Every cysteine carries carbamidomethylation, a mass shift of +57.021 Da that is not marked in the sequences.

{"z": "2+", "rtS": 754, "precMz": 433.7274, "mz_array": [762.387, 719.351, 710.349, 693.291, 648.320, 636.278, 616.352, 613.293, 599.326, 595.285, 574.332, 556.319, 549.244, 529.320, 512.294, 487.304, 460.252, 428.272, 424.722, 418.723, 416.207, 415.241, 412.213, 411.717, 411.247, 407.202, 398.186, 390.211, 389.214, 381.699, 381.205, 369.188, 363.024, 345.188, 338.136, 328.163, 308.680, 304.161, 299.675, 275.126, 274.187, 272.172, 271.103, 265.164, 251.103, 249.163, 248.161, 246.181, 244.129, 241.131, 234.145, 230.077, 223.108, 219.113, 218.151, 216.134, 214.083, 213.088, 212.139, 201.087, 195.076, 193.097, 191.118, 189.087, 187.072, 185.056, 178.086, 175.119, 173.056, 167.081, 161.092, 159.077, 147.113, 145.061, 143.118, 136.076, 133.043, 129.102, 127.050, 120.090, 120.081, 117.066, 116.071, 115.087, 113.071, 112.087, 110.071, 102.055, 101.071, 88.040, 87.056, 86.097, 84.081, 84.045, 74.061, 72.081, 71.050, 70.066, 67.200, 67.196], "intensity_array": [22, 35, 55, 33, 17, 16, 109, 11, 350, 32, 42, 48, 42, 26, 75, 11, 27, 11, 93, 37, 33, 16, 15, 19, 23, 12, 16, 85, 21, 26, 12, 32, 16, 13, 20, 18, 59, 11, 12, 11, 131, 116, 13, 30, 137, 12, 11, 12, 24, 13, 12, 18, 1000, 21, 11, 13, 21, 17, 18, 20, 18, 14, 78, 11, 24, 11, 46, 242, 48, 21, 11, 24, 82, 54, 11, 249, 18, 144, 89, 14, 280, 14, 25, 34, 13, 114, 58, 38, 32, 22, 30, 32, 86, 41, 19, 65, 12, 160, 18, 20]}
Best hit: SYSTRPR - confident
Calculated monoisotopic mass: 865.4406 Da
Intensity explained: 55%
Backbone bonds with an ion: 6 of 6
Protein: Serpin family F member 1 (SERPINF1, A0A8C0PWC9)
Residues: 161-167
Measured neutral mass: 865.440 Da
Peak labels:
* 223.108 = a2
* 599.326 = y5-NH3
* 136.076 = immonium Y
* 175.119 = y1
* 70.066 = immonium P
* 251.103 = b2
* 272.172 = y2
* 112.087 = immonium R-NH3
* 616.352 = y5
* 424.722 = prec-H2O++
* 390.211 = y6++
* 512.294 = y4-NH3
* 308.680 = y5++
* 595.285 = b5
* 265.164 = y4++
* 529.320 = y4
* 381.699 = y6-NH3++
* 411.247 = y3-NH3
* 762.387 = y6-NH3
* 338.136 = b3
* 74.061 = immonium T
* 345.188 = int(STR)
* 381.205 = y6-H2O++
* 299.675 = y5-H2O++
* 189.087 = int(ST)
* 161.092 = int(ST-CO)
* 428.272 = y3
Likely co-fragmented peptide: GDGSCDVR, charge 2, m/z 433.18; its peaks: b2 173.056, b3 230.077, y2 274.187, y3 389.214, y4 549.244, y5 636.278

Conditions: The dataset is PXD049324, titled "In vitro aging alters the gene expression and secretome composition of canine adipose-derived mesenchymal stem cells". The analysed material came from Canis lupus familiaris. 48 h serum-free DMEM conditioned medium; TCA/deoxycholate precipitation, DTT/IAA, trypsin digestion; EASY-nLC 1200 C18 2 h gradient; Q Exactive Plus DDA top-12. Sample details: strain: adipose-derived mesenchymal stem cells; material: secretome (conditioned culture medium); health: healthy donor; medium: serum-free DMEM low glucose, 48 h; extract: TCA/deoxycholate protein precipitation, trypsin digest. Protease used: trypsin. Note that the instrument was Q Exactive Plus.